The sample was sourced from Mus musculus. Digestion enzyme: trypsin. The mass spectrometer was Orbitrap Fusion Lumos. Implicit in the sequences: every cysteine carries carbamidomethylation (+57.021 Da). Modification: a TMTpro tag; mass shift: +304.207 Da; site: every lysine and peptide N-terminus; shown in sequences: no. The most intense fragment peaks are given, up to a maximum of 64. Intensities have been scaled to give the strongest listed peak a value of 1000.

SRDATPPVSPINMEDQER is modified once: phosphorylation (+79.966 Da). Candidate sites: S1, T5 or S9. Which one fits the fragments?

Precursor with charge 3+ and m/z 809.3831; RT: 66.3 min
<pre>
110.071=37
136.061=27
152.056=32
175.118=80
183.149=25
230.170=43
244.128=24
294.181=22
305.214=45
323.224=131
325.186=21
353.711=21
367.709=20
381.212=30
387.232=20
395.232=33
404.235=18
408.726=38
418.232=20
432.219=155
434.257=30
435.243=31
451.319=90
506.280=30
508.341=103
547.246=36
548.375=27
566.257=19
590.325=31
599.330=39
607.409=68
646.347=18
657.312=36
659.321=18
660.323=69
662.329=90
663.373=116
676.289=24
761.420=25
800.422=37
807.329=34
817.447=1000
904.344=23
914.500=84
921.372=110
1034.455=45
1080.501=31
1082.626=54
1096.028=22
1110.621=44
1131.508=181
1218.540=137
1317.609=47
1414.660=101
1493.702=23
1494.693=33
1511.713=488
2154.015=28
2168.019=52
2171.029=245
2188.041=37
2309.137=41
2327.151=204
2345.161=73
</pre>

The modification resides on T5; written in full, SRDAT(ph)PPVSPINMEDQER. What is seen for b4^2 at 367.709 and b3 at 663.373 fits T5 and does not fit S1. The ions y10 at 1218.540, y12 at 1414.660 and y13 at 1511.713 fit T5 and not S9.

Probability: 99%
Marked peaks: 175.118 y1, 294.181 int. PPV, 305.214 cleaved tag, 325.186 int. PIN, 367.709 b4^2, 381.212 int. PPVS, 432.219 y3, 506.280 b7-H3PO4^2, 547.246 y4, 566.257 y9^2, 599.330 b9-H3PO4^2, 646.347 b3-NH3, 663.373 b3, 676.289 y5, 761.420 b12-H3PO4^2, 807.329 y6, 817.447 b5-H3PO4, 904.344 y7-NH3, 914.500 b6-H3PO4, 921.372 y7, 1034.455 y8, 1110.621 b8-H3PO4, 1131.508 y9, 1218.540 y10, 1317.609 y11, 1414.660 y12, 1493.702 y13-H2O, 1494.693 y13-NH3, 1511.713 y13